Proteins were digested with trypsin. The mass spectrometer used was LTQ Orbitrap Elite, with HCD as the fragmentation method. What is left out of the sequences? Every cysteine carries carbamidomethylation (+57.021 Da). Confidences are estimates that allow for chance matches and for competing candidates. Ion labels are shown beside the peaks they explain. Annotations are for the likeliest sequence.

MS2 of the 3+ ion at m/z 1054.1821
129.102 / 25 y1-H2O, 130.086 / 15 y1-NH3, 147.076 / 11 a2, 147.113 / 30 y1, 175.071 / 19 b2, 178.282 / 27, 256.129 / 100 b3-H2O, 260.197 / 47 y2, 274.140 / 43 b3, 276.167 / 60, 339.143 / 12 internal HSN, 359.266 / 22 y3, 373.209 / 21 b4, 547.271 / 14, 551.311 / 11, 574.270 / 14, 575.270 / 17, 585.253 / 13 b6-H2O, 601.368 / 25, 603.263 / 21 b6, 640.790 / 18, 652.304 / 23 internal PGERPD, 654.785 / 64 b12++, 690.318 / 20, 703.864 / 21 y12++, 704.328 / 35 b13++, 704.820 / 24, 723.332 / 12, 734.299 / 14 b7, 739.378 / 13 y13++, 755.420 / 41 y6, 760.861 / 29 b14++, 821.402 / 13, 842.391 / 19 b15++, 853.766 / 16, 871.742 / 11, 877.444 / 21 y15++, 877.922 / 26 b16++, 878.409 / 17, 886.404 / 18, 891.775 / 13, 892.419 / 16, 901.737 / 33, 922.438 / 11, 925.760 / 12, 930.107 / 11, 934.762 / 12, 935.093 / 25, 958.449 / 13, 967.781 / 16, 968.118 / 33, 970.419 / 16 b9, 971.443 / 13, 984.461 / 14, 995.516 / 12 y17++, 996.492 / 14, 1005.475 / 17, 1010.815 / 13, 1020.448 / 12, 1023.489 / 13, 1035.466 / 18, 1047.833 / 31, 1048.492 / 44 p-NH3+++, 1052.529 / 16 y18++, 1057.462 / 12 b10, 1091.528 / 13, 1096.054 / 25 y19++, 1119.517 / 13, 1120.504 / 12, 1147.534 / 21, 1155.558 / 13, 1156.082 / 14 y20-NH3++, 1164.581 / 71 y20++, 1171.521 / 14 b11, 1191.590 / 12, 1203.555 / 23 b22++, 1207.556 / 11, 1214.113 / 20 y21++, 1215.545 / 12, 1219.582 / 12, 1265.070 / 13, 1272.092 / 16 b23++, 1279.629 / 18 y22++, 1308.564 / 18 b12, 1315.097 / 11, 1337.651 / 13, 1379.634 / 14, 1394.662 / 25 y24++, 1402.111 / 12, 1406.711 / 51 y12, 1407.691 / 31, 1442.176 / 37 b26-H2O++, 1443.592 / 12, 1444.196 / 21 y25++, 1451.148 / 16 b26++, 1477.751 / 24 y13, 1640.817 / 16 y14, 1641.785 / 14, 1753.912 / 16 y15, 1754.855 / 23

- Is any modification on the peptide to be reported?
  No, none to report.

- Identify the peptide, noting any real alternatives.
  SSVVDDMVHSNHVLYAPGERPDHCVVIK, very strong

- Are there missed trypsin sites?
  Missed cleavages: none.

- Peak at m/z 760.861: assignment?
  Ion: b14++. m/z: 760.861. Corresponds to the first 14 residues (SSVVDDMVHSNHVL), charge 2+.